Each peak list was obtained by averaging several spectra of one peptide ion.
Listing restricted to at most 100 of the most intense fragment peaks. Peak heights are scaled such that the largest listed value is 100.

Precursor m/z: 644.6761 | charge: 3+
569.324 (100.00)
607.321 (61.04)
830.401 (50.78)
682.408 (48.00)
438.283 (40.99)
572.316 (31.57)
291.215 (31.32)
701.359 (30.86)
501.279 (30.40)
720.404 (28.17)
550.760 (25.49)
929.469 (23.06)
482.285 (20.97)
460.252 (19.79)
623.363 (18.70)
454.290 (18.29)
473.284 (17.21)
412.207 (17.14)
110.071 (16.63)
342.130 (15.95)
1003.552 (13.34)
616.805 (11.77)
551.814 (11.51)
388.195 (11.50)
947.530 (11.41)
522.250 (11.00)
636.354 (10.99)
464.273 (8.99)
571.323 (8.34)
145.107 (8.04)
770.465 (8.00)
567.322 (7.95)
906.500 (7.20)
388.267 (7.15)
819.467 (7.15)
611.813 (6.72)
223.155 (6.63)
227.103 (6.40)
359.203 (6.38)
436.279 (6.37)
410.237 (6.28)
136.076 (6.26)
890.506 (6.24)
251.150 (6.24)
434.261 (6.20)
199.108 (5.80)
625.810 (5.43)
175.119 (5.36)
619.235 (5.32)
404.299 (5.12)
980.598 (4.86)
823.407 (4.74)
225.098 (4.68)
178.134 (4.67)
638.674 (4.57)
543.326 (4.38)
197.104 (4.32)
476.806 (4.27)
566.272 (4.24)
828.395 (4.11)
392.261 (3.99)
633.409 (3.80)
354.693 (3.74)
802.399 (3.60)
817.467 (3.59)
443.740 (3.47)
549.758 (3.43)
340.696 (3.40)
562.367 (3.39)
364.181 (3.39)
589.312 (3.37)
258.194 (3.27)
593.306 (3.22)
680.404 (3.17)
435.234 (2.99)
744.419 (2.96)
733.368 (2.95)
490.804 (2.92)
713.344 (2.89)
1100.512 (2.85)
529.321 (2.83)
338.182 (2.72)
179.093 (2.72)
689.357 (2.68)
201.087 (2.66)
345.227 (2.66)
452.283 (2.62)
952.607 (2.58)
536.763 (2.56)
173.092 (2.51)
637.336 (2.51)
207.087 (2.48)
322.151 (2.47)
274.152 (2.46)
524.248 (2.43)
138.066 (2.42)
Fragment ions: 291.215 = y1+ +K(+144.10); 438.283 = y2+ +F; 569.324 = y3+ +M; 682.408 = y4+ +I; 819.467 = y5+ +H; 410.237 = y5++; 906.500 = y6+ +S; 1003.552 = y7+ +P; 551.814 = y8++ +V; 274.152 = b1+ +(+144.10)-E; 388.195 = b2+ +N; 501.279 = b3+ +I; 572.316 = b4+ +A; 701.359 = b5+ +E; 830.401 = b6+ +E; 929.469 = b7+ +V; 625.810 = b10++ +PSH; 616.805 = b10-H2O++; 473.284 = a3+; 802.399 = a6+; 638.674 = parent-H2O+++; 173.092 = internal AE-CO; 197.104 = internal SH-CO; 201.087 = internal AE; 207.087 = internal SH-H2O; 223.155 = internal HI-CO; 225.098 = internal SH; 251.150 = internal HI; 322.151 = internal PSH; 338.182 = internal SHI; 435.234 = internal PSHI; 566.272 = internal PSHIM; 713.344 = internal PSHIMF; 110.071 = Imm-H; 145.107 = intact tag
Top candidate: (+144.10)-ENIAEEVPSHIMFK(+144.10)
Reliability: 0.99
Alternatives: none in contention
PTMs: an iTRAQ 4-plex tag on the N-terminus and an iTRAQ 4-plex tag on K14
Monoisotopic mass: 1931.0066 Da
Cleavages seen: 13 of 13
Stretches of unproven order: none

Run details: The biological source of the sample is Plasmodium falciparum. Fragmentation mode: HCD.